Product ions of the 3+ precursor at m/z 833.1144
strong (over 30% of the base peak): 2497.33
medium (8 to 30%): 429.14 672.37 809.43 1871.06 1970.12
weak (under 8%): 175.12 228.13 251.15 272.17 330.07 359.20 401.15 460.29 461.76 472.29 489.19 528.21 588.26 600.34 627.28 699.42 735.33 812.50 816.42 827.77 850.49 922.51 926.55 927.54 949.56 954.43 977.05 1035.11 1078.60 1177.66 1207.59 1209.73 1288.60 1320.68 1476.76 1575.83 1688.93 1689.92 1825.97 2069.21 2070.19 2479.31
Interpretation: C(+39.99)GEVVVNGRPVGIVGVLHPDVVSR, probability 0.70
Annotated peaks: {"175.12": "y1 +R", "460.29": "y4 +VVS", "672.37": "y6 +PD", "809.43": "y7 +H", "922.51": "y8 +L", "461.76": "y8^2", "1078.60": "y10 +GV", "1177.66": "y11 +V", "850.49": "y16^2", "1871.06": "y18 +NG", "1970.12": "y19 +V", "2069.21": "y20 +V", "1035.11": "y20^2", "330.07": "b3 +C(+39.99)GE", "429.14": "b4 +V", "528.21": "b5 +V", "627.28": "b6 +V", "954.43": "b9 +NGR", "1207.59": "b12 +PVG", "1320.68": "b13 +I", "1476.76": "b15 +VG", "1575.83": "b16 +V", "1688.93": "b17 +L", "1825.97": "b18 +H", "977.05": "y19-NH3^2", "401.15": "a4", "2497.33": "precursor", "251.15": "internal LH"}

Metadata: Sample from Nematostella vectensis. Digestion: trypsin. Data acquired on Q Exactive. Note that fragments of known charge are reported as if singly charged.